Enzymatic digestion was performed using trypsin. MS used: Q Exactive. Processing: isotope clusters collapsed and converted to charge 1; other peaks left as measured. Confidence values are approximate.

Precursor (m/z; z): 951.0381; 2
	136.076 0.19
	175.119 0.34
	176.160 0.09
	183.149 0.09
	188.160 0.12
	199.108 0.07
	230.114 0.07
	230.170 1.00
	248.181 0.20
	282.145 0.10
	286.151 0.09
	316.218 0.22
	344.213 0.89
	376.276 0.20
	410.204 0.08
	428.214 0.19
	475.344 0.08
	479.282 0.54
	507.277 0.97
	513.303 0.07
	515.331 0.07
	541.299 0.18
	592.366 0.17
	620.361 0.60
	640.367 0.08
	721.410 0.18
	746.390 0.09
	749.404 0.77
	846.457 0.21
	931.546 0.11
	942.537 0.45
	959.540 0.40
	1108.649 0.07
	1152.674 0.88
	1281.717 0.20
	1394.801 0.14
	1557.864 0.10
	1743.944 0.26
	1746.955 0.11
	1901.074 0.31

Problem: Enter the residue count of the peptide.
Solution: The peptide has 14 residues.

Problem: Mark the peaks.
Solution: {"y1 +R": 175.119, "y4 +LVQ": 515.331, "y8": 942.537, "y10 +PI": 1152.674, "y11 +E": 1281.717, "y12 +L": 1394.801, "y13 +Y": 1557.864, "b1 +[TMT6plex]-N": 344.213, "b2 +Y": 507.277, "b3 +L": 620.361, "b4 +E": 749.404, "b5 +P": 846.457, "b6 +I": 959.540, "y2-17": 286.151, "a1": 316.218, "a2": 479.282, "a3": 592.366, "a4": 721.410, "a6": 931.546, "p": 1901.074, "PT internal": 199.108, "TQ internal": 230.114, "PTTQ internal": 428.214, "PTTQL internal": 541.299, "PTTQLV internal": 640.367, "Imm-Y": 136.076, "tag ion": 230.170}

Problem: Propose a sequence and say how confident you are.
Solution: [TMT6plex]-NYLEPIPTTQLVQR (confidence 99%)

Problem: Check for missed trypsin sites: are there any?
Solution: No, none.

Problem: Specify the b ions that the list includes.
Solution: b1, b2, b3, b4, b5 and b6.

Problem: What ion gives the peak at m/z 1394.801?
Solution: m/z 1394.801 is identified as y12, representing the last 12 residues (LEPIPTTQLVQR), charge 1+.

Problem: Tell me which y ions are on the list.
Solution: y1, y4, y8, y10, y11, y12 and y13.